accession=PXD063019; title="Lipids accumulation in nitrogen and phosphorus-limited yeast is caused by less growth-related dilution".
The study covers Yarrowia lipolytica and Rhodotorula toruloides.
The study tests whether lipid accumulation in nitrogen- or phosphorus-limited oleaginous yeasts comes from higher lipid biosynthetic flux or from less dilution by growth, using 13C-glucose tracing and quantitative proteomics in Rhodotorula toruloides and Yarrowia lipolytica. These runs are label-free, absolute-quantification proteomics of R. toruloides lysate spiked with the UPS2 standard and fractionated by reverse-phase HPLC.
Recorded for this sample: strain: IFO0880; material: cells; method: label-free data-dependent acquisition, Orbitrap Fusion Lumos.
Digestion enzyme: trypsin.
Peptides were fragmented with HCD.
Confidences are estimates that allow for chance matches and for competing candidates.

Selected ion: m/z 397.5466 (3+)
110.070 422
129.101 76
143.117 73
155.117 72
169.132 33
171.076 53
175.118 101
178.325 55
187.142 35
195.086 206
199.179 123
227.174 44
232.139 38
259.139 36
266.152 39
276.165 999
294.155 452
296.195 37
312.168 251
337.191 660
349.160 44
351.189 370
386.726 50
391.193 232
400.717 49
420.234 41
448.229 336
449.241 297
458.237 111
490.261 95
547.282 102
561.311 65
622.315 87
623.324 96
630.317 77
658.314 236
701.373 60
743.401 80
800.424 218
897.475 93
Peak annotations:
175.118 y1+
276.165 y2+
391.193 y3+
490.261 y4+
547.282 y5+
630.317 y6+
743.401 y7+
800.424 y8+
897.475 y9+
449.241 y9++
195.086 b2+
294.155 b3+
448.229 b5+
561.311 b6+
701.373 b8+
351.189 b8++
400.717 b9++
458.237 b10++
259.139 y2-NH3+
420.234 a5+
110.070 Imm-H
Top candidate: HGVPGIT(-18.01)GVDTR (prob. 90%)
Mods: dehydration on T7
Molecular formula: C51H83N17O16
Calculated mass: 1189.6204 Da
Precursor mass error: -2.0 ppm
Intensity explained: 68%
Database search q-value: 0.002
Neutral mass: 1189.618 Da
Order taken from the database: H1-G2